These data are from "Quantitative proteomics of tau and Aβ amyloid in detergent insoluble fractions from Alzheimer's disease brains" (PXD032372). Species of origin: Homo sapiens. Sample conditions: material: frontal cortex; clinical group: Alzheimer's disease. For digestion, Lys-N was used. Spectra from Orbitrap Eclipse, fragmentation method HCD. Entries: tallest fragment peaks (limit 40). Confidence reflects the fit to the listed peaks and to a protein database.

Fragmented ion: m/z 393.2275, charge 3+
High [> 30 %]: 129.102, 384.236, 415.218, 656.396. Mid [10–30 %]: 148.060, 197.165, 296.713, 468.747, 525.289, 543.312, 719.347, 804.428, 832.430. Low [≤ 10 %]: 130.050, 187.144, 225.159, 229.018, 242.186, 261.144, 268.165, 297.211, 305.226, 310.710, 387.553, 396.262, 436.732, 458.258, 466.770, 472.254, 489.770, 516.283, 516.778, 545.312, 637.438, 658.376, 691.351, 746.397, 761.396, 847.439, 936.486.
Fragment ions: y8 at 936.486 | y8++ at 468.747 | y9++ +L at 525.289 | b2 +KL at 242.186 | y9-H2O++ at 516.283 | y9-NH3++ at 516.778 | b2-NH3 at 225.159 | b7-NH3++ at 436.732 | b8-NH3++ at 472.254 | p-NH3+++ at 387.553
Rank 1: KLTFRENAKA
Estimated confidence: tentative
Lower-ranked matches: -
Measured neutral mass: 1176.661 Da
Probably co-isolated: KLKPGLE, charge 2, m/z 392.75; its peaks: y1 at 148.060 | y2 at 261.144 | y4 at 415.218 | y5 at 543.312 | b6 at 637.438 | y6 at 656.396